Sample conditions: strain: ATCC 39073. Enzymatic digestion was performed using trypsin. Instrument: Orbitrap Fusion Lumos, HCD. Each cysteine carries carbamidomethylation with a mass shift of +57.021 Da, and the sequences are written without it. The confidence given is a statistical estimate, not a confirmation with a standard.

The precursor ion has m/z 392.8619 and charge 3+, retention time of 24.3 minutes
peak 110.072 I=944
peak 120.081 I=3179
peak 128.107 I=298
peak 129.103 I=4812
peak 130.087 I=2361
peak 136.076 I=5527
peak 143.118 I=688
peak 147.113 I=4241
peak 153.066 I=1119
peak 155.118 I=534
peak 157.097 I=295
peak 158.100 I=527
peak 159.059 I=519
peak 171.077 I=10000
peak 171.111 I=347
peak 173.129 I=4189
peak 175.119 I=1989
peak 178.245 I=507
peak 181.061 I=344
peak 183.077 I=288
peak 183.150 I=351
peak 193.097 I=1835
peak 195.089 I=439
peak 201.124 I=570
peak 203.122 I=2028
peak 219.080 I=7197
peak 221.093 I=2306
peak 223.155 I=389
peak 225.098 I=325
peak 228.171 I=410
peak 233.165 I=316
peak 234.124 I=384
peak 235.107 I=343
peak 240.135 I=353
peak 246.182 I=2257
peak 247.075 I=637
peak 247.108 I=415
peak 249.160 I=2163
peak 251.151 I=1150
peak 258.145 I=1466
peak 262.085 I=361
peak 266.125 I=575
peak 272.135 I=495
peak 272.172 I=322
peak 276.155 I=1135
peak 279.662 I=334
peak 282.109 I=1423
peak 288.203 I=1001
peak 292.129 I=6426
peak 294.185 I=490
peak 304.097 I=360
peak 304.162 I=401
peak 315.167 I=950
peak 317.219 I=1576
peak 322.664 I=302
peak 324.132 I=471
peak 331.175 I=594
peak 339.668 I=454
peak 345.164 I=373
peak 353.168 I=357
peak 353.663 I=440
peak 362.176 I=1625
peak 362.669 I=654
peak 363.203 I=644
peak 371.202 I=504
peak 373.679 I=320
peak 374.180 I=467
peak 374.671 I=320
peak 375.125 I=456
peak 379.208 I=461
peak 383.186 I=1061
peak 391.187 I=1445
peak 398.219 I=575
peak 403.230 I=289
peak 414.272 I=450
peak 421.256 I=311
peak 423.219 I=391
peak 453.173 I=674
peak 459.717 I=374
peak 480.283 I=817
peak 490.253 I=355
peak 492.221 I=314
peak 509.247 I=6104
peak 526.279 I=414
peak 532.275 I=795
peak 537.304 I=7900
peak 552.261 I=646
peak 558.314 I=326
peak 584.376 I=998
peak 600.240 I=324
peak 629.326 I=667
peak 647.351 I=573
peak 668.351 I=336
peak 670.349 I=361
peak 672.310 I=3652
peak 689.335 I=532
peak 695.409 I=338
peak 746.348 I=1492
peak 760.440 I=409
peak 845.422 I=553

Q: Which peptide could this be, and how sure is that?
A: TVMVGHEEFK - 0.99

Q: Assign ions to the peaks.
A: y1-H2O 129.103; y1 147.113; a2 173.129; y5-NH3 672.310; immonium F 120.081; y1-NH3 130.087; y6 746.348; immonium H 110.072; y4 552.261; b2 201.124; y7 845.422; y5 689.335; y2 294.185; y3 423.219; y5++ 345.164; y6++ 373.679

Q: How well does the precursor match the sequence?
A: Calculation gives m/z 392.8621, hence an error of -0.5 ppm.